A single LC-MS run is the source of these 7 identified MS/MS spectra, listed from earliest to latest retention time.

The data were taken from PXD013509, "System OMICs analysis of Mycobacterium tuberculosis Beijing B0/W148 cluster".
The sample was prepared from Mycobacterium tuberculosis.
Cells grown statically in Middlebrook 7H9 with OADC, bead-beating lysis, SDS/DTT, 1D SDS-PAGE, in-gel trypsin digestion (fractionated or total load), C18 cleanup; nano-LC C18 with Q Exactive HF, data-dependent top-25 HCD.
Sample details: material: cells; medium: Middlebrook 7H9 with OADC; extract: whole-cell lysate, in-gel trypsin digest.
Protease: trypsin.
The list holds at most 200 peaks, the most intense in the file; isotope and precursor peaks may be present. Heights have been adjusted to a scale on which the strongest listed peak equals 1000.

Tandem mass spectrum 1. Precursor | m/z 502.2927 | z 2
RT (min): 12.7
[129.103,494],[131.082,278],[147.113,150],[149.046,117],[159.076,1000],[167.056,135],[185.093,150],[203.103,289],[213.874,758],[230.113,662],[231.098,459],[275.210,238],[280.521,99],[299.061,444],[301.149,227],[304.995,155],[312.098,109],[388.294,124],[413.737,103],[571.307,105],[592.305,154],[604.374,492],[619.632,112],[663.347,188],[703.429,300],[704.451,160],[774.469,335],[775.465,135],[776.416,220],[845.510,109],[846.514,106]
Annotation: 147.113 y1 +K; 275.210 y2 +K; 388.294 y3 +I; 604.374 y5 +TD; 703.429 y6 +V; 774.469 y7 +A; 845.510 y8 +A; 159.076 b2 +TG; 230.113 b3 +A; 301.149 b4 +A; 129.103 y1-H2O; 131.082 a2; 846.514 y8 M+1
Top hit: TGAAVTDIKK (prob. 99%)

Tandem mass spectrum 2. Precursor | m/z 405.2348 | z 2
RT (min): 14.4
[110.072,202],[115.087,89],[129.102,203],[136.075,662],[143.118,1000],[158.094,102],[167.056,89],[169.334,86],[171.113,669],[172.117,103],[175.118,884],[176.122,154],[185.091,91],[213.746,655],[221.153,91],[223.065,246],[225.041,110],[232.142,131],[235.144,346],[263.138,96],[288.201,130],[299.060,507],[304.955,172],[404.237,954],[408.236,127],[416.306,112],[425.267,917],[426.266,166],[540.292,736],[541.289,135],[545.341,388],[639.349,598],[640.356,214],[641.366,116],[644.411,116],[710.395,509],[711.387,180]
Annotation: 175.118 y1 +R; 288.201 y2 +L; 425.267 y3 +H; 540.292 y4 +D; 639.349 y5 +V; 710.395 y6 +A; 171.113 b2 +VA; 158.094 y1-NH3; 408.236 y3-NH3; 143.118 a2; 110.072 imm. H; 172.117 b2 M+1; 176.122 y1 M+1; 640.356 y5 M+1
Top hit: VAVDHLR (prob. 99%)

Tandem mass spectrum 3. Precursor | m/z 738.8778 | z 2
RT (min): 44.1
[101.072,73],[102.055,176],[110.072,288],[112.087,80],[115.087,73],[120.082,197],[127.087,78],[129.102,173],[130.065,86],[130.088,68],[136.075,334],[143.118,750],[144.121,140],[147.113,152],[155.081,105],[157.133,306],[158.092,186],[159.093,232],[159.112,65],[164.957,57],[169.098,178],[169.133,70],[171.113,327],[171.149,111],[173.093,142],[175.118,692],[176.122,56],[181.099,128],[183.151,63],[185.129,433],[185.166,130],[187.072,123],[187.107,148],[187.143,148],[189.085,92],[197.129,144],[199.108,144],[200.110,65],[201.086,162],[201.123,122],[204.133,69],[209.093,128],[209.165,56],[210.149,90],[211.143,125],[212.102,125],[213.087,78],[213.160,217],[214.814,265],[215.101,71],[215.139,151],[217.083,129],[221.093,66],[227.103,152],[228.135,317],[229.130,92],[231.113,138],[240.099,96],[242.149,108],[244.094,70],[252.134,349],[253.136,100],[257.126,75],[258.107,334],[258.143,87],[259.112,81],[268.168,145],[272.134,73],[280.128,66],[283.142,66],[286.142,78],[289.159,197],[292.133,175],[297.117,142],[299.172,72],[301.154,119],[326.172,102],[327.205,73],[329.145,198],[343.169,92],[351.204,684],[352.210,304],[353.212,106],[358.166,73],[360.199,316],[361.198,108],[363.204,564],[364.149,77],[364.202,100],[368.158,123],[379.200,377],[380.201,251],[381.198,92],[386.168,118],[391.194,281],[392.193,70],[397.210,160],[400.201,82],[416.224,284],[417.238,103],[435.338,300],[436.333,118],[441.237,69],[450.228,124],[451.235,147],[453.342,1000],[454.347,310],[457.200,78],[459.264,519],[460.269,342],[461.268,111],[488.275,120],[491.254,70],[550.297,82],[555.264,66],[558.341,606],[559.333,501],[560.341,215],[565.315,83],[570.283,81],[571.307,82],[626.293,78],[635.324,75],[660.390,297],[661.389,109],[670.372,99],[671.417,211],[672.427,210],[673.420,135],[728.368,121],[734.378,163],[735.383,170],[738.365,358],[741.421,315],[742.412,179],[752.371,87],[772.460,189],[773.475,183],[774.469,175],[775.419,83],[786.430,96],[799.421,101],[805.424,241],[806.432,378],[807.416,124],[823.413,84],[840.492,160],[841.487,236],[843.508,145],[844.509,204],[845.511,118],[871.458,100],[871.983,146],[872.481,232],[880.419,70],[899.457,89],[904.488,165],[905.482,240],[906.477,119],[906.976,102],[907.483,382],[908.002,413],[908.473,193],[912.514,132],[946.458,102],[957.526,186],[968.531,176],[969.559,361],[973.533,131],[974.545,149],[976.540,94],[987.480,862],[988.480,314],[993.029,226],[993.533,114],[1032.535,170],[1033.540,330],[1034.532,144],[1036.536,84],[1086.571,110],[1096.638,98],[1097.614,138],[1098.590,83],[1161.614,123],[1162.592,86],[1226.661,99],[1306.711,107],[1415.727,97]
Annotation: 175.118 y1 +R; 660.390 y6; 775.419 y7 +D; 987.480 y9 +PD; 1086.571 y10 +V; 171.113 b2 +VA; 228.135 b3 +G; 391.194 b4 +Y; 158.092 y1-NH3; 379.200 y7-H2O²⁺; 143.118 a2; 363.204 a4; 112.087 imm. R-NH3; 120.082 imm. F; 136.075 imm. Y; 144.121 a2 M+1; 176.122 y1 M+1; 661.389 y6 M+1; 988.480 y9 M+1
Top hit: VAGYVPDDAPVAFR (prob. 90%)

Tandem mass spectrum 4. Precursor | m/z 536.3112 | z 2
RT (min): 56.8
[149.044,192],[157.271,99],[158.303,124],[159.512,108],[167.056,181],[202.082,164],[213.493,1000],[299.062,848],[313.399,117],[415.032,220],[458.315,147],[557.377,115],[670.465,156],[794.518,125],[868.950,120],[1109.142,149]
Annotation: 458.315 y4; 557.377 y5 +V; 670.465 y6 +L; 202.082 b2 +SN
Top hit: SNEALVAVLR (prob. 90%)

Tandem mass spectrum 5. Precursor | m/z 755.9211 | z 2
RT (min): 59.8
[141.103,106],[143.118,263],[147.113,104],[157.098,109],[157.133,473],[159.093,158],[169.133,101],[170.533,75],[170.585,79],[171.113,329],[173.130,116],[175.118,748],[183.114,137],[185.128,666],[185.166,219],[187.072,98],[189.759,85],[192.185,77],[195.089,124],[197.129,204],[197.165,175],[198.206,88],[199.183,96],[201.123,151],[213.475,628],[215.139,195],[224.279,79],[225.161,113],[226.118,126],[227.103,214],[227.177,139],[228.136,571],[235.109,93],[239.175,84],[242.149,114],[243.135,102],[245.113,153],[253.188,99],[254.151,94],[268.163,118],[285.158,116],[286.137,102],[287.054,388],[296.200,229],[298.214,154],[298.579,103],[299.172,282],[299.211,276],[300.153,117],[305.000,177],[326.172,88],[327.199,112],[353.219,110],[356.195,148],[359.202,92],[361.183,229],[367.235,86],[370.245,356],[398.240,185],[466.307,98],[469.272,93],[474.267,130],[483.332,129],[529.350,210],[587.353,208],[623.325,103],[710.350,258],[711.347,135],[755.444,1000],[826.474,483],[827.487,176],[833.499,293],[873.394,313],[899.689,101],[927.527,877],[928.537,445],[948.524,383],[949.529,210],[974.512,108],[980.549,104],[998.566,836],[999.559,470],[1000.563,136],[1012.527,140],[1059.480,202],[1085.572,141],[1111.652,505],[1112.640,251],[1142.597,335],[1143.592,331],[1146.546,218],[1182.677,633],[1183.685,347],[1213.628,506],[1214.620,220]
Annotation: 175.118 y1 +R; 361.183 y3 +GE; 474.267 y4 +L; 587.353 y5 +L; 833.499 y7 +FV; 948.524 y8 +D; 1085.572 y9 +H; 1142.597 y10 +G; 1213.628 y11 +A; 185.128 b2 +AL; 298.214 b3 +I; 157.133 a2; 242.149 int(IAG); 949.529 y8 M+1; 1143.592 y10 M+1
Top hit: ALIAGHDFVLLGER (prob. 99%)
Probably co-isolated: GLGVALATAPEVAIAR, charge 2, m/z 754.94; its peaks: 171.113 b2; 228.136 b3; 398.240 b5; 529.350 y5; 755.444 y7; 826.474 y8; 927.527 y9; 998.566 y10; 1111.652 y11; 1182.677 y12

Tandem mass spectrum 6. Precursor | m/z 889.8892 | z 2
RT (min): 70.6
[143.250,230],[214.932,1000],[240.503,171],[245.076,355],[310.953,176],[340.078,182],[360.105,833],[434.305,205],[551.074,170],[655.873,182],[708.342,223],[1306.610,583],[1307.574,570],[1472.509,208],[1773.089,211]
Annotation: 708.342 y6; 1306.610 y12; 245.076 b2 +DE; 360.105 b3 +D
Top hit: DEDLPSGDELGAEFER (prob. 90%)

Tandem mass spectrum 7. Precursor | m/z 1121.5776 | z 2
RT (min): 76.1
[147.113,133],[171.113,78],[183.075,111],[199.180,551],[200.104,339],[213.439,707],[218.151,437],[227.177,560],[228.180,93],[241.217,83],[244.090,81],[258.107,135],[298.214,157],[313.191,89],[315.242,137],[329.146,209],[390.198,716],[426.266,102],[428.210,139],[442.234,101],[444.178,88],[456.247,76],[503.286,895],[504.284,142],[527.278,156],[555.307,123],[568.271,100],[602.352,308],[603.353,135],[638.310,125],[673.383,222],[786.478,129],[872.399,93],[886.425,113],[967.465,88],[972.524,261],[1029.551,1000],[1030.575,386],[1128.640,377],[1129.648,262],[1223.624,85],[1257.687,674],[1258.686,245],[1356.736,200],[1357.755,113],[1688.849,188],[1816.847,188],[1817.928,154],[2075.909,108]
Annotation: 147.113 y1 +K; 218.151 y2 +A; 390.198 y4 +GD; 503.286 y5 +I; 602.352 y6 +V; 673.383 y7 +A; 786.478 y8 +L; 972.524 y10 +GE; 1029.551 y11 +G; 1128.640 y12 +V; 1257.687 y13 +E; 1356.736 y14 +V; 1816.847 y18; 227.177 b2 +II; 298.214 b3 +A; 426.266 b4 +Q; 555.307 b5 +E; 886.425 b8 +DDT; 967.465 b9-H2O; 199.180 a2; 171.113 int(AV); 200.104 int(AQ); 258.107 int(QE); 329.146 int(AQE); 228.180 b2 M+1; 603.353 y6 M+1; 1129.648 y12 M+1; 1258.686 y13 M+1
Top hit: IIAQEDDTVEVGGELAVIGDAK (prob. 99%)